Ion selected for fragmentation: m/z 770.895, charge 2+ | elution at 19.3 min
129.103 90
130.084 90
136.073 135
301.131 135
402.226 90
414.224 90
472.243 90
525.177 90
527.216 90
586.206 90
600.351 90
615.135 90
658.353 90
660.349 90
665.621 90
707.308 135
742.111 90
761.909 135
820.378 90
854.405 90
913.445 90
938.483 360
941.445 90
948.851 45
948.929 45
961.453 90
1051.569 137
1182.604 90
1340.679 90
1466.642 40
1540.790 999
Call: SIASMIGSGHPTLNR (0.90)
Calculated monoisotopic mass: 1539.7828 Da | Share of listed intensity explained: 48% | Bonds covered: 6 of 14 | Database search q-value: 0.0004 | Neutral mass: 1539.775 Da
Marked peaks: 1540.790 is precursor; 938.483 is y9; 1051.569 is y10; 600.351 is y5; 660.349 is b7; 941.445 is b10; 1182.604 is y11; 1340.679 is y13

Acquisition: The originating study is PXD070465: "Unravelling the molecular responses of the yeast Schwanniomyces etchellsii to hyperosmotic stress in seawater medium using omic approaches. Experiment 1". Sample conditions: organism: Schwanniomyces etchellsii; strain: CECT 11406; material: yeast cells. Proteins were proteolysed with trypsin. Instrument of acquisition: TripleTOF 6600+.